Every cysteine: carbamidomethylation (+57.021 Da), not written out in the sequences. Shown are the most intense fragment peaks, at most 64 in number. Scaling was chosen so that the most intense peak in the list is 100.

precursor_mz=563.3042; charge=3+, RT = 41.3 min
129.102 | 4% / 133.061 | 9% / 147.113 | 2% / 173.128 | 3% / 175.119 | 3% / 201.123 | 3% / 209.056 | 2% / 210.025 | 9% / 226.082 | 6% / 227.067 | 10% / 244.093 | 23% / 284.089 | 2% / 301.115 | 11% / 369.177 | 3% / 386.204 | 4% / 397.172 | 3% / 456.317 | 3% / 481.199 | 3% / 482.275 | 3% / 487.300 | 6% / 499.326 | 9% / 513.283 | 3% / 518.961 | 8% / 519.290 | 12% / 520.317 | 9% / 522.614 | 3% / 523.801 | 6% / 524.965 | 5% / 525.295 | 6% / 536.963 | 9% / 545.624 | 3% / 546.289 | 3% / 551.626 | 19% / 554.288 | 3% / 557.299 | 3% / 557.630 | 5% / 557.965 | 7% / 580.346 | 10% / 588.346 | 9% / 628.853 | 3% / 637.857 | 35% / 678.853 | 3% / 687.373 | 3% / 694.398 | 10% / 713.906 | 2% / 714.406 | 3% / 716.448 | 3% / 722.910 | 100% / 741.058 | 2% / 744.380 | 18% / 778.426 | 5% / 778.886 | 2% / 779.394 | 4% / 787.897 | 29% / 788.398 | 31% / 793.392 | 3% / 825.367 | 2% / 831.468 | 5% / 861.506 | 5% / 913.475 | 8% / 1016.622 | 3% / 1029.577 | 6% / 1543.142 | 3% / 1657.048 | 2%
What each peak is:
mz,ion
175.119,y(1)
487.300,y(4)
588.346,y(5)
716.448,y(6)
831.468,y(7)
523.801,y(9)^2
580.346,y(10)^2
637.857,y(11)^2
694.398,y(12)^2
722.910,y(13)^2
482.275,y(13)^3
524.965,y(14)^3
244.093,b(2)
301.115,b(3)
1029.577,y(9)-NH3
628.853,y(11)-H2O^2
713.906,y(13)-H2O^2
778.426,y(14)-NH3^2
226.082,b(2)-H2O
227.067,b(2)-NH3
284.089,b(3)-NH3
397.172,b(4)-NH3
557.299,precursor-H2O^3
557.630,precursor-NH3^3
173.128,internal LS-CO
201.123,internal LS
525.295,y(14)^3 iso1
557.965,precursor-NH3^3 iso1
714.406,y(13)-H2O^2 iso1
Best hit: DQGIDLSKDKTALQR [0.99]
Elemental formula: C70H122N22O26; Precursor mass error: +0.4 ppm; Matched intensity: 55%; Backbone bonds with an ion: 11 of 14; Species: Dehalococcoides mccartyi; Precursor neutral mass: 1686.891 Da; Order taken from the database: S7-K8, A12-Q14

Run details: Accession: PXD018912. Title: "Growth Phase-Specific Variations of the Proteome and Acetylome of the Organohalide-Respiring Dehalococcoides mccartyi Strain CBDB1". Species of origin: Dehalococcoides mccartyi CBDB1. Peptides were generated by digestion with trypsin.